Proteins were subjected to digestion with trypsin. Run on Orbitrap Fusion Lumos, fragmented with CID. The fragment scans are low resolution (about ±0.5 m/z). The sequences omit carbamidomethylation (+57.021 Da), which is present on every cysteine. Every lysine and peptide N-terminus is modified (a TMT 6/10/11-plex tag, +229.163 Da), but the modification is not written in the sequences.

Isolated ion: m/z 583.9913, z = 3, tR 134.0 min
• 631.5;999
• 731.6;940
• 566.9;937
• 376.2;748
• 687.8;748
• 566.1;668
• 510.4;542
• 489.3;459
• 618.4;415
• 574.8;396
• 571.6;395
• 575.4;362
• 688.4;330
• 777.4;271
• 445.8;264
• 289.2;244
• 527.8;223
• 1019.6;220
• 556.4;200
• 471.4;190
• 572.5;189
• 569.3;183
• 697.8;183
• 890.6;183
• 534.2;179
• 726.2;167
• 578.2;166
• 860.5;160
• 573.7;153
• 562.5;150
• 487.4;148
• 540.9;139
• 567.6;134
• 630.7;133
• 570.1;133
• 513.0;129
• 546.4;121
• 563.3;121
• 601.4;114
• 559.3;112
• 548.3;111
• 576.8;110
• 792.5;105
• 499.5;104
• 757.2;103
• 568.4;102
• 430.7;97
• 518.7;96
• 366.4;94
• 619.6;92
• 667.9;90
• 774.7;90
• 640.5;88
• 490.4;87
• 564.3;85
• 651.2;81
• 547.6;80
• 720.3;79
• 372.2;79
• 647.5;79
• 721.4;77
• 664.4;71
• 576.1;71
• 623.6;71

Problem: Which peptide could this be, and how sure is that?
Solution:
- FETGLIELELSNR | 99%

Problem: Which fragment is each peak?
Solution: 289.2 is y2, 366.4 is y6(2+), 376.2 is y3, 430.7 is y7(2+), 445.8 is b6(2+), 487.4 is y8(2+), 489.3 is y4, 490.4 is y4 M+1, 510.4 is b7(2+), 566.9 is b8(2+), 578.2 is precursor-H2O(3+), 618.4 is y5, 619.6 is y5 M+1, 631.5 is b9(2+), 664.4 is b4, 687.8 is b10(2+) or y12(2+), 731.6 is b11(2+) or y6, 777.4 is b5, 860.5 is y7, 890.6 is b6, 1019.6 is b7

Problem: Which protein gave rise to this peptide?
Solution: Bridge-like lipid transfer protein family member 1 (BLTP1, Q2LD37), residues 3178 to 3190.